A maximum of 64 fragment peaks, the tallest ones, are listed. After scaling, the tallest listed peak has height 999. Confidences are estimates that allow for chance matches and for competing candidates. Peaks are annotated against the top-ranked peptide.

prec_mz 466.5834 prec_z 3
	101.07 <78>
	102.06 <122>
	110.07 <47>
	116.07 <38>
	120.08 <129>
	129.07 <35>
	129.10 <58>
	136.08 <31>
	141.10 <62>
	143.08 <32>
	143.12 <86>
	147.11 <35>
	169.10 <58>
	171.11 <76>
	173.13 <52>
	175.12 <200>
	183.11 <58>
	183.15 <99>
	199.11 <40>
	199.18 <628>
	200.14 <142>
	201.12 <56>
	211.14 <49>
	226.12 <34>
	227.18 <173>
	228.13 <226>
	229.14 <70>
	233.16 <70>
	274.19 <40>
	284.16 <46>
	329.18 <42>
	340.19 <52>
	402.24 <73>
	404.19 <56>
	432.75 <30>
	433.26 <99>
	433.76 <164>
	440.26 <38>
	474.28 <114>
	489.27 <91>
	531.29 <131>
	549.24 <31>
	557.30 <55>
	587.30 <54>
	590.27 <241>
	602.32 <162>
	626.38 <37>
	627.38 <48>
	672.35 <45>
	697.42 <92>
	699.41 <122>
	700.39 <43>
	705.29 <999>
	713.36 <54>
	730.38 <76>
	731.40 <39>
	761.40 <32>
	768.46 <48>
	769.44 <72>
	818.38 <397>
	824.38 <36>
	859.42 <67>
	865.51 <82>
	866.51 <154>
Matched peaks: 101.07 [imm(Q)], 102.06 [imm(E)], 175.12 [y1], 200.14 [a2], 228.13 [b2], 274.19 [y2], 329.18 [b3], 531.29 [y4], 602.32 [y5], 713.36 [y6-NH3], 730.38 [y6], 859.42 [y7]
Match: NLTPIEQAEQVR 0.99
Modified residues: none | Error: -1.9 ppm | Intensity explained: 20% | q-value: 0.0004
Looks chimeric with: ILDWNDR/2 at m/z 466.23, with 227.18 [b2], 404.19 [y3], 590.27 [y4], 705.29 [y5], 818.38 [y6]

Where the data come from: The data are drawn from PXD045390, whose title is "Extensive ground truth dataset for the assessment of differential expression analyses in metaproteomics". The protease here was trypsin. Instrument: Orbitrap Exploris 480, HCD.